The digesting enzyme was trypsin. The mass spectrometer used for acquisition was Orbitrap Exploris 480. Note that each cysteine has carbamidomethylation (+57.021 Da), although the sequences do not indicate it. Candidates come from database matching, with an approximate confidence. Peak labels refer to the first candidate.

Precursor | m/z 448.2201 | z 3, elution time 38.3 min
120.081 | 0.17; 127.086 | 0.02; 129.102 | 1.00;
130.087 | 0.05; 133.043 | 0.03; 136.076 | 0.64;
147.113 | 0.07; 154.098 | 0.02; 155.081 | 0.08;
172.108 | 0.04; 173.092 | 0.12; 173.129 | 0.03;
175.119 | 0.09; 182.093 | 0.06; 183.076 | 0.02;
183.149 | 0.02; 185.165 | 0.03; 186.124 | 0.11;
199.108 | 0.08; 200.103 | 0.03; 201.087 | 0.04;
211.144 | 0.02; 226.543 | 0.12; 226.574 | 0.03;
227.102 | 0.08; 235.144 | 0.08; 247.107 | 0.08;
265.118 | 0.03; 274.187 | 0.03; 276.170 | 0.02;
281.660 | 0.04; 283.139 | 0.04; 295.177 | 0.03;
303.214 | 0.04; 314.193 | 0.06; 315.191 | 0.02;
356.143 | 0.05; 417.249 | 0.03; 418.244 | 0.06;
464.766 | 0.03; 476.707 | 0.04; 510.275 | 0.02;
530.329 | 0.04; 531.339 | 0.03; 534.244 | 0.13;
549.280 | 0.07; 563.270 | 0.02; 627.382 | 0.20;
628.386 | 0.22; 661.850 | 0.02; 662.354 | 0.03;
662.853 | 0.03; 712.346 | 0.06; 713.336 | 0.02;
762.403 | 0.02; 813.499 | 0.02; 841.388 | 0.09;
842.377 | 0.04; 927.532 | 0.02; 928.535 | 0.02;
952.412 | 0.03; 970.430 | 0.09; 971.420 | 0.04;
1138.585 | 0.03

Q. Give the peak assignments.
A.
y1+ +K	147.113
y2+ +R	303.214
y3+ +D	418.244
y4+ +M	549.280
y5+ +Y	712.346
y6+ +E	841.388
y7+ +E	970.430
y8++ +P	534.244
b2+ +FK	276.170
y1-H2O+	129.102
y1-NH3+	130.087
y7-H2O+	952.412
internal PEE	356.143
Imm-F	120.081
Imm-Y	136.076

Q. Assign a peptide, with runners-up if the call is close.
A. FKPEEYMDRK
Posterior probability: 99%
Lower-ranked matches: none in contention

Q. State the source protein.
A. 3-oxoacyl-[acyl-carrier-protein] synthase 2 (Ferpe_0891, H9UBW0), residues 56 to 65.

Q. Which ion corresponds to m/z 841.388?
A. The identity of the m/z 841.388 peak is y6+: the last 6 residues (EYMDRK), charge 1+.

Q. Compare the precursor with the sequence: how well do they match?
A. From the calculated m/z, 448.2202, an error of -0.2 ppm follows.

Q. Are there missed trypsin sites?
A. Yes, 1; the enzyme did not cut after R9.